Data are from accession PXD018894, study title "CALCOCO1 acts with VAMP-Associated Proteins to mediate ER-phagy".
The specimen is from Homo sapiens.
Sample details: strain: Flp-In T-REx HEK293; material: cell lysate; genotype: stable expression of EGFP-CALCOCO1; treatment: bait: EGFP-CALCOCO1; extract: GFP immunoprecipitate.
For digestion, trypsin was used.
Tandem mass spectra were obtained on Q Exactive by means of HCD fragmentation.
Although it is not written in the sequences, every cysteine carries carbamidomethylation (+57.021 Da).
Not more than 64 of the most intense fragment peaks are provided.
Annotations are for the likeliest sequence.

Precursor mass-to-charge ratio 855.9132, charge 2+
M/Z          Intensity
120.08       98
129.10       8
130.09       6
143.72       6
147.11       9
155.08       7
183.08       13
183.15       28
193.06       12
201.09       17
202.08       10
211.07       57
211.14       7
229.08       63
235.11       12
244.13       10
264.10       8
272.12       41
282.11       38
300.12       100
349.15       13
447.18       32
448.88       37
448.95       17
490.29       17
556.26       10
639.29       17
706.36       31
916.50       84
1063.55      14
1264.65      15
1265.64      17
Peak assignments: [(147.11, "y1 +K"), (490.29, "y4 +ETI"), (706.36, "y6 +SE"), (916.50, "y8 +PI"), (1063.55, "y9 +F"), (1264.65, "y11 +SN"), (229.08, "b2 +[Acetyl]-EG"), (300.12, "b3 +A"), (447.18, "b4 +F"), (129.10, "y1-H2O"), (130.09, "y1-NH3"), (211.07, "b2-H2O"), (282.11, "b3-H2O"), (201.09, "a2"), (272.12, "a3"), (183.15, "internal-PI-CO"), (202.08, "internal-SN"), (211.14, "internal-PI"), (235.11, "internal-FS"), (349.15, "internal-FSN"), (556.26, "internal-PISEE"), (120.08, "imm(F)")]
Best hit: [Acetyl]-EGAFSNFPISEETIK 85%; alternatively something unlisted 15%
Mods: acetylation on the N-terminus | Chemical formula: C77H115N17O27 | Calculated monoisotopic mass: 1709.8148 Da | Mass error: -1.7 ppm | Cleavages seen: 8 of 14 | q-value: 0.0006 | Precursor neutral mass: 1709.812 Da | Residues the ladder does not order: E1-G2, S5-N6, P8-I9, S10-E11, E12-I14